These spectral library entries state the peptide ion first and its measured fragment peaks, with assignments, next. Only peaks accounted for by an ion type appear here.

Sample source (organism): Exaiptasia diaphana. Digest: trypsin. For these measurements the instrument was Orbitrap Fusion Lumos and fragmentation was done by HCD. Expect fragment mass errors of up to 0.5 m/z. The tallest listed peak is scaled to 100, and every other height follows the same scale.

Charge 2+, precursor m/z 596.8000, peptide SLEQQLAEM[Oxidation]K
129.1 Th / 63 "y1-H2O"
147.1 Th / 35 "y1"
173.1 Th / 100 "a2"
201.1 Th / 52 "b2"
294.2 Th / 23 "y2"
368.1 Th / 18 "y6++"
423.3 Th / 25 "y3"
494.2 Th / 38 "y4"
607.3 Th / 25 "y5"
735.3 Th / 28 "y6"
863.3 Th / 25 "y7"
992.4 Th / 29 "y8"
993.4 Th / 20 "y8 13C"
Assignment confidence: 99%